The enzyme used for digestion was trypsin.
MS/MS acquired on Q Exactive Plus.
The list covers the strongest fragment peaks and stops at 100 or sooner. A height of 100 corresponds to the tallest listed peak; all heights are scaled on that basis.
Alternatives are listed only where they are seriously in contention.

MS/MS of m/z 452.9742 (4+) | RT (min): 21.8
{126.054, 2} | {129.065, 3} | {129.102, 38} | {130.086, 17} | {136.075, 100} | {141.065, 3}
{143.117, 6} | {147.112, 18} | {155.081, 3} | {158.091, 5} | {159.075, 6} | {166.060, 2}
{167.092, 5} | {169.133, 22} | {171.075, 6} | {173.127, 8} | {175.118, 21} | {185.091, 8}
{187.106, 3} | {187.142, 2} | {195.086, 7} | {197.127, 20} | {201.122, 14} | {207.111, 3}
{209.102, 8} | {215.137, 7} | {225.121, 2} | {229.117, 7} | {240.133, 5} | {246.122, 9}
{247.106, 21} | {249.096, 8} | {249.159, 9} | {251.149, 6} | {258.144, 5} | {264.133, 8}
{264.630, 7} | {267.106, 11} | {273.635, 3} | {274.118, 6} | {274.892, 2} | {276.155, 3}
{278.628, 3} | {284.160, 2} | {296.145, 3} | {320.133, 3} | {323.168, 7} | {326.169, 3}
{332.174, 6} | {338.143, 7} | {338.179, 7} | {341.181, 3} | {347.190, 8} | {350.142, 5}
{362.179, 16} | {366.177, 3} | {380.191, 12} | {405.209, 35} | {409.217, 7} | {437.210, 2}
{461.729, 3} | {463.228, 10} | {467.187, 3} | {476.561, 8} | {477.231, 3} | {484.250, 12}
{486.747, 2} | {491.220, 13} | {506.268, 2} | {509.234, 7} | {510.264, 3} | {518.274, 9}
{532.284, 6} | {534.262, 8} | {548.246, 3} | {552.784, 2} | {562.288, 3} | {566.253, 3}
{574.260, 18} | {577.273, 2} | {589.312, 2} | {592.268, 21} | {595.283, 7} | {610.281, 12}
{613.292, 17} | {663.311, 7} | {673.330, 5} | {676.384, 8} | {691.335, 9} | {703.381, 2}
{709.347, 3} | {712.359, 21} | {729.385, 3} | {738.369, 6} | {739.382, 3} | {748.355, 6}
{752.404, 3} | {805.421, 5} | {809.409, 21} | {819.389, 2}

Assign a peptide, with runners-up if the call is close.
ELHETVQYPVEHAEK, 99%

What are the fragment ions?
129.10: y1-H2O
130.09: y1-NH3
136.08: Y immonium
147.11: y1
169.13: int. PV-CO
173.13: int. TV-CO
197.13: int. PV
201.12: int. TV
209.10: int. HA
215.14: a2
225.12: b2-H2O
229.12: int. VE
249.10: int. HE-H2O
251.15: int. LH
258.14: y2-H2O
267.11: int. HE
276.16: y2
320.13: int. EHA-H2O
326.17: int. PVE
338.14: int. EHA
347.19: y3
362.18: b3-H2O
366.18: int. VEH
380.19: b3
405.21: y7++
437.21: int. VEHA
463.23: int. PVEH
467.19: int. EHAE
477.23: y12+++
484.25: y4
491.22: b4-H2O
509.23: b4
534.26: int. PVEHA
592.27: b5-H2O
595.28: y5-H2O
610.28: b5
613.29: y5
663.31: b11++
691.34: b6-H2O
709.35: b6
712.36: y6
809.41: y7
819.39: b7-H2O

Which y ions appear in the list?
y1, y2, y3, y4, y5, y6, y7 and y12.

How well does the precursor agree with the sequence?
Theoretical m/z = 452.9758, thus error = -3.5 ppm.

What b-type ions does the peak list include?
b3, b4, b5, b6 and b11.

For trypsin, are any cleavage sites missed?
Count: 0.